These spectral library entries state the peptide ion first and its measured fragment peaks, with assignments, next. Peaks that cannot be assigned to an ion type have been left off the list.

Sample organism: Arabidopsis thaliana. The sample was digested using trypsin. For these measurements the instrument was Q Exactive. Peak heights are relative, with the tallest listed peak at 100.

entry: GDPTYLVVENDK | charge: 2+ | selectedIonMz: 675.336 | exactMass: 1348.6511
m/e	Height	Annotation
353.144	13.1	b4-H2O+
359.162	7.5	y3-NH3+
362.173	16.3	internal PTY
376.182	22.1	y3+
458.191	5.7	internal VEND
477.200	5.8	internal DPTY
487.207	11.8	y4-H2O+
505.232	33.8	y4+
516.199	11.0	b5-H2O+
534.223	12.5	b5+
574.326	9.6	internal PTYLV
580.311	5.3	y10-H2O++
589.314	37.7	y10++
604.294	60.9	y5+
647.309	10.6	b6+
703.365	81.7	y6+
816.451	92.9	y7+
979.511	100.0	y8+
1080.561	65.0	y9+
1177.610	16.1	y10+
Certainty: secure

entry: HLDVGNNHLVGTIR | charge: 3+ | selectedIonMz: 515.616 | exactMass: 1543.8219
m/e	Height	Annotation
446.276	47.4	y4+
500.761	16.5	b9++
540.797	33.1	y10++
545.348	100.0	y5+
639.337	18.7	y12-NH3++
647.853	49.3	y12++
658.427	84.4	y6+
695.873	25.6	y13-NH3++
704.385	33.5	y13++
722.365	10.0	a7+
750.353	67.4	b7+
795.487	11.1	y7+
Certainty: secure

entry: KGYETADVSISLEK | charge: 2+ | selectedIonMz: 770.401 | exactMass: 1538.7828
m/e	Height	Annotation
476.268	24.7	y4+
676.383	12.8	y6+
761.385	45.6	precursor-H2O++
765.340	28.0	b7+
864.411	18.4	b8+
890.481	12.9	y8+
933.427	28.6	b9-H2O+
951.439	18.4	b9+
961.508	20.3	y9+
1046.511	19.5	b10-H2O+
1062.558	51.9	y10+
1133.526	47.4	b11-H2O+
1151.537	24.2	b11+
1191.603	21.8	y11+
1354.669	31.5	y12+
1393.675	23.9	b13+
1411.691	100.0	y13+
Certainty: secure

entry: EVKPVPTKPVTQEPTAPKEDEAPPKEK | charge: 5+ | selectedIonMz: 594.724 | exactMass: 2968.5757
m/e	Height	Annotation
299.678	9.6	y5++
436.255	3.7	b4-H2O+
501.304	18.9	y4+
512.934	25.4	y14+++
529.326	3.0	b10-H2O++
535.326	20.8	b5-H2O+
553.338	10.7	b5+
580.346	7.3	y5-H2O+
585.808	4.4	y10++
588.863	5.3	b11++
591.123	8.5	precursor-H2O^5
598.356	40.4	y5+
634.334	35.6	y11++
643.882	8.1	b12-H2O++
652.887	6.2	b12++
669.851	12.0	y12++
697.701	14.8	y19+++
708.404	10.2	b13-H2O++
711.361	4.5	y13-H2O++
717.410	10.8	b13++
720.375	18.2	y13++
733.426	7.2	b7-H2O+
759.894	10.3	y14-H2O++
768.899	100.0	y14++
798.442	7.1	y7+
806.421	20.6	y22+++
824.418	12.3	y15-H2O++
833.433	9.2	y15++
842.966	4.6	b16-H2O++
851.979	5.6	b16++
861.528	4.8	b8-H2O+
879.537	4.8	b8+
913.467	5.9	y8+
939.447	11.1	y17-NH3++
947.981	11.3	y17++
1042.508	12.5	y9+
1046.037	12.9	y19++
1077.595	9.4	b20-H2O++
1170.604	3.2	y10+
1267.658	24.9	y11+
Certainty: secure